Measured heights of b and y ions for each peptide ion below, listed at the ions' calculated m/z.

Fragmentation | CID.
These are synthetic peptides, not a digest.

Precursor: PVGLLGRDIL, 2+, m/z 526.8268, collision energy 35
* (856.525 100) "y8+"
* (461.279 85) "b9++"
* (404.737 79) "b8++"
* (573.336 73) "y5+"
* (686.420 61) "y6+"
* (367.234 38) "b4+"
* (480.318 36) "b5+"
* (808.468 19) "b8+"
* (197.128 18) "b2+"
* (254.150 16) "b3+"
* (921.552 10) "b9+"
* (799.504 8) "y7+"
* (955.594 8) "y9+"
* (516.314 4) "y4+"
* (693.441 4) "b7+"
* (245.186 3) "y2+"
* (347.224 2) "b7++"
* (478.300 2) "y9++"

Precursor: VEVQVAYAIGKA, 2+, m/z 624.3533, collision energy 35
* (973.535 100) "b9+"
* (693.393 68) "y7+"
* (1019.588 59) "y10+"
* (789.414 54) "b7+"
* (555.314 50) "b5+"
* (920.520 47) "y9+"
* (792.461 43) "y8+"
* (275.171 41) "y3+"
* (860.451 37) "b8+"
* (510.298 36) "y10++"
* (229.118 32) "b2+"
* (459.293 30) "y5+"
* (574.819 30) "y11++"
* (579.830 30) "b11++"
* (388.255 29) "y4+"
* (1030.557 22) "b10+"
* (456.245 21) "b4+"
* (328.187 14) "b3+"
* (218.150 5) "y2+"
* (396.734 3) "y8++"
* (460.764 3) "y9++"
* (1148.631 3) "y11+"
* (311.682 1) "y6++"

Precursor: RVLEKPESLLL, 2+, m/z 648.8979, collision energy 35
* (583.351 100) "b10++"
* (626.398 65) "b5+"
* (574.345 38) "y5+"
* (498.303 28) "b4+"
* (526.809 27) "b9++"
* (852.494 17) "b7+"
* (426.751 12) "b7++"
* (671.397 11) "y6+"
* (369.261 10) "b3+"
* (470.267 8) "b8++"
* (939.526 7) "b8+"
* (313.703 6) "b5++"
* (1052.610 6) "b9+"
* (245.186 4) "y2+"
* (799.492 4) "y7+"
* (256.177 3) "b2+"
* (521.313 3) "y9++"
* (570.847 2) "y10++"
* (358.270 1) "y3+"
* (362.229 1) "b6++"
* (445.302 1) "y4+"
* (1140.688 1) "y10+"

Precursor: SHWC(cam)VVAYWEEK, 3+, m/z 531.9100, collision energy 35
* (825.378 100) "y6+"
* (385.176 97) "b6++"
* (420.695 62) "b7++"
* (754.341 62) "y5+"
* (670.277 46) "b5+"
* (502.226 44) "b8++"
* (413.193 34) "y6++"
* (591.277 34) "y4+"
* (462.727 26) "y7++"
* (377.674 21) "y5++"
* (769.345 21) "b6+"
* (335.642 18) "b5++"
* (724.309 16) "b11++"
* (595.266 14) "b9++"
* (924.446 14) "y7+"
* (840.382 12) "b7+"
* (405.198 10) "y3+"
* (571.208 9) "b4+"
* (592.276 8) "y9++"
* (276.155 6) "y2+"
* (512.261 5) "y8++"
* (685.316 5) "y10++"
* (296.142 4) "y4++"
* (411.178 4) "b3+"
* (659.787 4) "b10++"
* (1003.445 3) "b8+"
* (225.098 2) "b2+"
* (286.108 2) "b4++"

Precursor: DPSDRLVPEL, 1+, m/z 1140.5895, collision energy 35
* (1025.563 100) "y9+"
* (726.451 11) "y6+"
* (928.510 4) "y8+"
* (1009.495 4) "b9+"
* (783.400 2) "b7+"

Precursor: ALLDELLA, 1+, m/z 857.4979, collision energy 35
* (768.450 100) "b7+"
* (655.366 51) "b6+"
* (542.282 9) "b5+"
* (413.239 2) "b4+"
* (673.377 2) "y6+"

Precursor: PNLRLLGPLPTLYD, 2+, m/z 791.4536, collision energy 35
* (974.615 100) "b9+"
* (724.935 74) "b13++"
* (707.456 62) "b6+"
* (608.293 57) "y5+"
* (643.403 51) "b12++"
* (875.451 39) "y8+"
* (629.364 27) "y11++"
* (586.861 22) "b11++"
* (764.478 18) "b7+"
* (1172.715 11) "b11+"
* (594.372 8) "b5+"
* (818.429 8) "y7+"
* (1285.799 7) "b12+"
* (481.288 6) "b4+"
* (742.927 5) "y13++"
* (988.535 5) "y9+"
* (536.337 4) "b10++"
* (1101.619 4) "y10+"
* (297.108 3) "y2+"
* (410.192 3) "y3+"
* (487.811 3) "b9++"
* (1257.720 3) "y11+"
* (1370.804 3) "y12+"
* (325.187 2) "b3+"
* (685.906 2) "y12++"
* (861.531 2) "b8+"
* (1071.667 2) "b10+"
* (721.377 1) "y6+"

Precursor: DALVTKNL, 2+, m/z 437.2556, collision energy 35
* (475.287 100) "y4+"
* (574.356 92) "y5+"
* (399.224 63) "b4+"
* (300.155 56) "b3+"
* (687.440 26) "y6+"
* (742.409 25) "b7+"
* (187.071 21) "b2+"
* (344.224 14) "y6++"
* (628.366 14) "b6+"
* (246.145 11) "y2+"
* (371.708 11) "b7++"
* (500.271 11) "b5+"
* (374.240 9) "y3+"
* (132.102 3) "y1+"
* (379.742 2) "y7++"

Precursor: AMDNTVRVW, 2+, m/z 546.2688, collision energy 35
* (887.440 100) "b8+"
* (460.267 76) "y3+"
* (889.453 66) "y7+"
* (788.372 60) "b7+"
* (559.335 51) "y4+"
* (205.097 47) "y1+"
* (304.166 42) "y2+"
* (533.202 26) "b5+"
* (660.383 23) "y5+"
* (203.085 19) "b2+"
* (774.426 18) "y6+"
* (632.271 16) "b6+"
* (510.750 15) "y8++"
* (444.224 14) "b8++"
* (318.112 12) "b3+"
* (445.230 10) "y7++"
* (432.155 9) "b4+"
* (394.690 8) "b7++"
* (330.695 4) "y5++"

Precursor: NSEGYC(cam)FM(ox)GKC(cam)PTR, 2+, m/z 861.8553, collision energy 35
* (533.250 100) "y4+"
* (724.276 78) "b12++"
* (696.797 67) "y11++"
* (718.366 56) "y6+"
* (373.219 44) "y3+"
* (761.318 44) "y12++"
* (1172.501 44) "y9+"
* (668.286 33) "y10++"
* (1012.470 33) "y8+"
* (1190.460 33) "b10+"
* (586.754 22) "y9++"
* (661.345 22) "y5+"
* (804.834 22) "y13++"
* (1350.491 22) "b11+"
* (675.749 11) "b11++"
* (711.240 11) "b6+"
* (1392.586 11) "y11+"

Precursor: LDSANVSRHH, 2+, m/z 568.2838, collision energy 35
* (454.228 100) "y8++"
* (980.491 61) "b9+"
* (536.269 45) "y4+"
* (749.380 15) "y6+"
* (843.432 14) "b8+"
* (511.742 12) "y9++"
* (375.194 11) "y6++"
* (635.337 11) "y5+"
* (490.749 10) "b9++"
* (410.712 6) "y7++"
* (449.237 6) "y3+"
* (600.299 6) "b6+"
* (501.230 5) "b5+"
* (907.449 4) "y8+"
* (229.118 3) "b2+"
* (293.136 3) "y2+"
* (316.150 2) "b3+"
* (387.187 2) "b4+"
* (820.417 2) "y7+"
* (422.220 1) "b8++"